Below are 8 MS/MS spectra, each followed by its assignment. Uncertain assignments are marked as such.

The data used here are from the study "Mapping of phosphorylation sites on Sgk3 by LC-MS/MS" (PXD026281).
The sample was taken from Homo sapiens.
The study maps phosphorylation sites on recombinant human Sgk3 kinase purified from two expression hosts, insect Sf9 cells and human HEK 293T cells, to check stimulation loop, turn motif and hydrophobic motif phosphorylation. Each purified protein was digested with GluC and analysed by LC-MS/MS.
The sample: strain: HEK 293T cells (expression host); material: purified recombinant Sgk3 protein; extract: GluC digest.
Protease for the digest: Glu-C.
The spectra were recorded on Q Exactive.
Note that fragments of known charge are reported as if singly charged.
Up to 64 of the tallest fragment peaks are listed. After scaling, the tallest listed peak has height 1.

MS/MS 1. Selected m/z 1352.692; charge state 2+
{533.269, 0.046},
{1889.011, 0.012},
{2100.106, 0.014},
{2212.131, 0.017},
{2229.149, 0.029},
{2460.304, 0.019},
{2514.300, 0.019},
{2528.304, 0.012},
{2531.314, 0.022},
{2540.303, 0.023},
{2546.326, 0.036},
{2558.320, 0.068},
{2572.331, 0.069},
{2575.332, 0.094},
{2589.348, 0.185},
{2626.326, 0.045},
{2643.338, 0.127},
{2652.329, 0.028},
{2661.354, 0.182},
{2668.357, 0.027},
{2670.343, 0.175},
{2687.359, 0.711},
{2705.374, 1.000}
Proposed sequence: DGGIIRRTKRKGEGYSNPNEGATVE, 0.60
Assignments: y24 at 2589.35, y24-17 at 2572.33, b20 at 2229.15, b24-17 at 2540.30, y23-18 at 2514.30, b20-17 at 2212.13, b19 at 2100.11, b17 at 1889.01

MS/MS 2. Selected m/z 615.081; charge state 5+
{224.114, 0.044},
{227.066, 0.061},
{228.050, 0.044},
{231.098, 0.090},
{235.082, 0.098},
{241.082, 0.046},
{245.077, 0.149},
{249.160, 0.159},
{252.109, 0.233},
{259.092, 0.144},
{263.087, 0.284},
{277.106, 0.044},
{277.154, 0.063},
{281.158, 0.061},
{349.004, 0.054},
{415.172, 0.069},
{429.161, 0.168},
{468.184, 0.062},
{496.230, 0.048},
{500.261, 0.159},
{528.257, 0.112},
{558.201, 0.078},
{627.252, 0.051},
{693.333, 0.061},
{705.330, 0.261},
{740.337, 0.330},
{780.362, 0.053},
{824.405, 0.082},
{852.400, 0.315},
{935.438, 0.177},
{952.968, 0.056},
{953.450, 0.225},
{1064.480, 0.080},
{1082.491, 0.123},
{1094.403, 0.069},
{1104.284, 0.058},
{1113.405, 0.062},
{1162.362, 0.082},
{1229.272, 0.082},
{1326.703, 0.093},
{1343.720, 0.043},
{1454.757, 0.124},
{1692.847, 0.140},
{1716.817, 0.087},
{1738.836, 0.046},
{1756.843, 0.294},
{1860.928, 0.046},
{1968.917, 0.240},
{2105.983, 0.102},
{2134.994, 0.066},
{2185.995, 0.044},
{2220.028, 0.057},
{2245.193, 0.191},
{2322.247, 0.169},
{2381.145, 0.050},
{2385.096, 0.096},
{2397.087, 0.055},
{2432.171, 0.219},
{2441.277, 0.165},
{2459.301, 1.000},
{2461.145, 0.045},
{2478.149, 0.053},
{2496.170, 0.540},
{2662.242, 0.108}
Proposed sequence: LYNHPDVRAFLQM[Oxidation]DSPKHQSDPSEDE, 0.90
Calculated mass: 3070.3727 Da
Protein: Serine/threonine-protein kinase Sgk3 (SGK3, Q96BR1)
Position in protein: 107-132
Assignments: b21 at 2496.17, b6 at 740.34, y2 at 263.09, b21-64 at 2432.17, internal DPSE at 429.16, a4 at 500.26, a2 at 249.16, y2-18 at 245.08, b12 at 1454.76, b4 at 528.26, b23-18 at 2662.24, b11 at 1326.70, b14 at 1716.82, y5-18 at 558.20, internal YNH at 415.17, b2 at 277.15, internal HQSD at 468.18, internal PKHQSD at 693.33, b21-18 at 2478.15, b20 at 2381.15

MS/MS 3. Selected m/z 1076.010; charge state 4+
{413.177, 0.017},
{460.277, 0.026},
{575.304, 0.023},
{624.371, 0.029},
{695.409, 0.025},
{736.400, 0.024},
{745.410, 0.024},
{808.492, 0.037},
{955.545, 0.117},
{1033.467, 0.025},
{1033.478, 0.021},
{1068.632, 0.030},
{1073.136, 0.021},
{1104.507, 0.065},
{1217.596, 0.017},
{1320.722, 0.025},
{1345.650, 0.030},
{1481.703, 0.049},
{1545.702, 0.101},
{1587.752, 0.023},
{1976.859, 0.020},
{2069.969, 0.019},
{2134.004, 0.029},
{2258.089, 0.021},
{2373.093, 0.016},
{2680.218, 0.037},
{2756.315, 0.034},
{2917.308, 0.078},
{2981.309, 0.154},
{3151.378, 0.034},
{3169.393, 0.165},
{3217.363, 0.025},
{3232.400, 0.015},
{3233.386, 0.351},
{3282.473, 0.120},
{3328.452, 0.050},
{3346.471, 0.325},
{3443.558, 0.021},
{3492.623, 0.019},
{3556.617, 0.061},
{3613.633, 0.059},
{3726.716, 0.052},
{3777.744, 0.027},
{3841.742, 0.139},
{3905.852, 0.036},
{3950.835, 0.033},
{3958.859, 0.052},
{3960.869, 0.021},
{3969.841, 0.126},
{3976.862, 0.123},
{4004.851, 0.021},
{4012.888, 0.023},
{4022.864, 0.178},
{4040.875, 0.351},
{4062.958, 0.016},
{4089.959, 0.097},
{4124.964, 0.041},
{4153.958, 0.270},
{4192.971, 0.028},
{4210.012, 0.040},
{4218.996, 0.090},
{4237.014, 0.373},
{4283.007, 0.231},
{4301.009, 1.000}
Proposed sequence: IHLEGRC[Carbamidomethyl]GGRM[Oxidation]FDC[Carbamidomethyl]RDVAFTVGEGEDHDIPIGIDKALE, 0.90
Calculated mass: 4300.0100 Da
Protein: Peptidyl-prolyl cis-trans isomerase FKBP5 (FKBP5, Q13451)
Position in protein: 170-207
Assignments: precursor at 4301.01, b28 at 3233.39, b36 at 4040.88, b29 at 3346.47, b37 at 4153.96, b36-18 at 4022.86, b28-64 at 3169.39, b26 at 2981.31, b34 at 3841.74, b35 at 3969.84, b36-64 at 3976.86, b29-64 at 3282.47, y9 at 955.55, b13 at 1545.70, b37-64 at 4089.96, b26-64 at 2917.31, b31 at 3556.62, b32 at 3613.63, b33 at 3726.72, b29-18 at 3328.45, b13-64 at 1481.70, b23 at 2680.22, b35-64 at 3905.85, y25 at 2756.32, y10 at 1068.63, internal PIGIDK at 624.37, b34-64 at 3777.74, y4 at 460.28, y12 at 1320.72, y7 at 745.41, a36 at 4012.89, y5 at 575.30, b16 at 1976.86, b31-64 at 3492.62

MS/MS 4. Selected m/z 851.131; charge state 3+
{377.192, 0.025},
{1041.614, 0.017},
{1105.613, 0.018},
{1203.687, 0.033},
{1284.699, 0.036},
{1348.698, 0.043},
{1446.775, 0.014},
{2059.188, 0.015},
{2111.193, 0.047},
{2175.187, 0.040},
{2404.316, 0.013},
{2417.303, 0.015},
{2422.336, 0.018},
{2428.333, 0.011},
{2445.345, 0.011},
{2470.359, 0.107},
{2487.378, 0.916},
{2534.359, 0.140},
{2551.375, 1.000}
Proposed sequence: YGRPFLIIKDQDRKSRLM[Oxidation]GLE, 0.60
Assignments: precursor at 2551.38, y18-64 at 2111.19, y11 at 1348.70, y18 at 2175.19, y11-64 at 1284.70, b10 at 1203.69, b3 at 377.19, y9 at 1105.61, y9-64 at 1041.61, b12 at 1446.78, b20 at 2404.32

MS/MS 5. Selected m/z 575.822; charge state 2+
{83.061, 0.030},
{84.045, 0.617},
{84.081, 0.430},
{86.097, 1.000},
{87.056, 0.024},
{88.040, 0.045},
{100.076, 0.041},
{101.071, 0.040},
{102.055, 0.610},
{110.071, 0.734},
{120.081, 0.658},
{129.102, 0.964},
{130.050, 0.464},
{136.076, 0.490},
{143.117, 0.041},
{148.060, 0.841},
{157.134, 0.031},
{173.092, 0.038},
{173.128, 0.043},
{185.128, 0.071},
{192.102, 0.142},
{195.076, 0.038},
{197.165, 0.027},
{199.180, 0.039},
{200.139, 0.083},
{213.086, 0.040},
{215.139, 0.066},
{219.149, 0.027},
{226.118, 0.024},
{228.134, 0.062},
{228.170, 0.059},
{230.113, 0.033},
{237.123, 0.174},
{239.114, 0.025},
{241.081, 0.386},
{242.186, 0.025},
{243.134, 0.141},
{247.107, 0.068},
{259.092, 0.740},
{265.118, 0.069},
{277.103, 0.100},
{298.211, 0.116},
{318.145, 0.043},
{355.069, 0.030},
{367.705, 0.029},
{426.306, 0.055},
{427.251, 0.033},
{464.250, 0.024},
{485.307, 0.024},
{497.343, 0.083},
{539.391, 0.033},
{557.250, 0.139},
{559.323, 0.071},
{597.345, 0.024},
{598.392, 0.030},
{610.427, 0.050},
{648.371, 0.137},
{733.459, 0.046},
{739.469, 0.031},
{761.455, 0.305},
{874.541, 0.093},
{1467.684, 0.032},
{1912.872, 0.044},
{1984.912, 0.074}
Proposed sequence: YTAKIALLEE, 0.98
Calculated mass: 1149.6281 Da
Protein: Ezrin (EZR, P15311)
Position in protein: 424-433
Assignments: imm(L/I) at 86.10, y1 at 148.06, y2-18 at 259.09, imm(E-18) at 84.05, imm(E) at 102.06, imm(Y) at 136.08, y1-18 at 130.05, imm(K-17) at 84.08, b7 at 761.46, a2 at 237.12, internal LE at 243.13, b6 at 648.37, internal IAL at 298.21, y2 at 277.10, b8 at 874.54, internal AK at 200.14, b5-18 at 559.32, internal IA at 185.13, b2 at 265.12, b2-18 at 247.11, internal LE-28 at 215.14, internal KIAL at 426.31, a7 at 733.46, b3-18 at 318.15, internal TA at 173.09, internal IA-28 at 157.13, internal KI at 242.19, b4 at 464.25

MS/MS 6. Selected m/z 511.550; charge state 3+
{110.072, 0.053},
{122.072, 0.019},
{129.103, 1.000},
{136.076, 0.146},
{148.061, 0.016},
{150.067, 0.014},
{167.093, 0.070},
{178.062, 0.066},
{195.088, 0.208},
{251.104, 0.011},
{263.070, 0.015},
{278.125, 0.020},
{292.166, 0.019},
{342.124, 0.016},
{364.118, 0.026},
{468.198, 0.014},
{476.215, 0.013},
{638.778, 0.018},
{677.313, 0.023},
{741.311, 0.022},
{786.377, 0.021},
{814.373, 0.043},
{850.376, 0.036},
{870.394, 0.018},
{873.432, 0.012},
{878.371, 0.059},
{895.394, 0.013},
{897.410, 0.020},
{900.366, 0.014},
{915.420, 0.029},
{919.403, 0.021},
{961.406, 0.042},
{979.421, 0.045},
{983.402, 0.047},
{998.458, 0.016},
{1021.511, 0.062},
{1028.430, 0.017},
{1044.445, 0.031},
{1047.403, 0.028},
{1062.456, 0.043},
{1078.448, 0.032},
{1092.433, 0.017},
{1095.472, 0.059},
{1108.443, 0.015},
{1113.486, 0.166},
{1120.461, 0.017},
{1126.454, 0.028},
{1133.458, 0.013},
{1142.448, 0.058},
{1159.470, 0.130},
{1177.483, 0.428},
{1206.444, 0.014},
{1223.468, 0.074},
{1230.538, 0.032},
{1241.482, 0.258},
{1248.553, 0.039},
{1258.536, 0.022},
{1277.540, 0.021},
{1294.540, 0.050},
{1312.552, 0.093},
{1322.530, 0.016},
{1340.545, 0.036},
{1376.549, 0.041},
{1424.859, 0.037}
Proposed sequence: unidentified

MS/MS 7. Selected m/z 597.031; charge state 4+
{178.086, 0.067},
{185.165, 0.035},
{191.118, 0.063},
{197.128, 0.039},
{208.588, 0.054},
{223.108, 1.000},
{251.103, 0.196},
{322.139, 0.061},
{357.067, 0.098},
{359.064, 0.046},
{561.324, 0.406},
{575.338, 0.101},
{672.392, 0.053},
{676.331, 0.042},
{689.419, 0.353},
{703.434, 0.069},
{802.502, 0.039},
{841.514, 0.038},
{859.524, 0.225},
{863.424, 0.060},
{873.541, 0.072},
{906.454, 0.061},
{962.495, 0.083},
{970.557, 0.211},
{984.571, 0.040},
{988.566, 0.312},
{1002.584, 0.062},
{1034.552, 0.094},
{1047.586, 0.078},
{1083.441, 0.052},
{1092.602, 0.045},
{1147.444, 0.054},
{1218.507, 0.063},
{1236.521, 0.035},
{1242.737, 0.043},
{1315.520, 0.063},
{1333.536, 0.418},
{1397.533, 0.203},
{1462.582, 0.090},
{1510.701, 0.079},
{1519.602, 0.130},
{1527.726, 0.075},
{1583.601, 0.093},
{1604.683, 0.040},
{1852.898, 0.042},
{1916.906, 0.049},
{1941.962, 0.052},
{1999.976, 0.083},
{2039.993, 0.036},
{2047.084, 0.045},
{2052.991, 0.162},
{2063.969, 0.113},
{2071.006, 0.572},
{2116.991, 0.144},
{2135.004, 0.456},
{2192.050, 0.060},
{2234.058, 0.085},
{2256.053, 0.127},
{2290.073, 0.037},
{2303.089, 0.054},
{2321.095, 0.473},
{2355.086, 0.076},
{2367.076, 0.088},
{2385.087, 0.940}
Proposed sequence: none found

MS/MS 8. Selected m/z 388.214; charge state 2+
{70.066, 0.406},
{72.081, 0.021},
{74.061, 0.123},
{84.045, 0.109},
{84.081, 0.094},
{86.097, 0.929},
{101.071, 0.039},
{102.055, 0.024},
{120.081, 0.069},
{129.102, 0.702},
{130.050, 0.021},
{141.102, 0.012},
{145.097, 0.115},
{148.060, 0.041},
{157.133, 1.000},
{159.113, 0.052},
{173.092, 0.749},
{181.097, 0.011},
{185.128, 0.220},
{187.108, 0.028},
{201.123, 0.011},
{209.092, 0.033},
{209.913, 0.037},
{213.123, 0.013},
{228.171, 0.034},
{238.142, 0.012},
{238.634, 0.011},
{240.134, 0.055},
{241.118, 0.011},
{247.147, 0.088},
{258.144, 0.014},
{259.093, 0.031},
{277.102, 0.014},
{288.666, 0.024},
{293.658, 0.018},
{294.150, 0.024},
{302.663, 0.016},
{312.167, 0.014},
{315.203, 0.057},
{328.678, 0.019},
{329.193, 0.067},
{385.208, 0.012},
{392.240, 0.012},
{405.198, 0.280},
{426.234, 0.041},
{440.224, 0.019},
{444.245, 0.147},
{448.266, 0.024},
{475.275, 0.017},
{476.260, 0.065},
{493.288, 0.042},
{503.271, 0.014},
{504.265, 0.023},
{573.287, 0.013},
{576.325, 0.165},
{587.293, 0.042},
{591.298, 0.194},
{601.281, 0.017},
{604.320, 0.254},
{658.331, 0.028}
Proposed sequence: ALSVKEE, 0.95
Calculated mass: 774.4123 Da
Protein: Ran-specific GTPase-activating protein (RANBP1, P43487)
Position in protein: 186-192
Assignments: a2 at 157.13, imm(L/I) at 86.10, y3 at 405.20, b2 at 185.13, y5 at 591.30, internal SVKE at 444.25, imm(E-18) at 84.05, imm(K-17) at 84.08, internal SVK at 315.20, internal KE-18 at 240.13, internal SV-28 at 159.11, y1 at 148.06, internal VK at 228.17, y2-18 at 259.09, internal SV at 187.11, imm(E) at 102.06, y4 at 504.27, imm(V) at 72.08, y1-18 at 130.05, internal KE at 258.14, y2 at 277.10, y5-18 at 573.29, internal LS at 201.12